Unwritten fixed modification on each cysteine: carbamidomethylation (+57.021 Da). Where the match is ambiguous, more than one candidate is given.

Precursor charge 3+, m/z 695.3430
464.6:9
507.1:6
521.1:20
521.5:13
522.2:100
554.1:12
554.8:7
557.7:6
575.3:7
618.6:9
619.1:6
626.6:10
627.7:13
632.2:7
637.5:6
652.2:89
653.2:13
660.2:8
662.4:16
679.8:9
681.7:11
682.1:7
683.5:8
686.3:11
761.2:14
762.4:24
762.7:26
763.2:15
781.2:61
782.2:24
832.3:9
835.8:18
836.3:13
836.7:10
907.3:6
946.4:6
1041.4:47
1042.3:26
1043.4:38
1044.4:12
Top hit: AGECHLIPYPNAADVSELK, probability 90%
Modified residues: only the fixed ones; Formula: C91H142N24O30S; Explained intensity: 64%; Bond coverage: 6 of 18; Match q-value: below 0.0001
Fragment assignments: {"y5": 575.3, "y7": 761.2, "y8": 832.3, "y9": 946.4, "y10": 1043.4, "y10++": 522.2, "y12++": 652.2, "b7": 781.2, "b9": 1041.4, "b9++": 521.1, "b11++": 626.6, "b12++": 662.4, "b7 isotope": 782.2, "b9 isotope": 1042.3, "y10 isotope": 1044.4}

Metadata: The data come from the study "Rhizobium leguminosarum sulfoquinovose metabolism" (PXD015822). The biological material was derived from Rhizobium cf. leguminosarum. Experimental condition: material: whole cell lysate; treatment: sulfoquinovose. Proteolysis was carried out with trypsin. Peptides were fragmented with CID and the spectra were recorded on LTQ Orbitrap Elite. The fragment scans are low resolution (about ±0.5 m/z).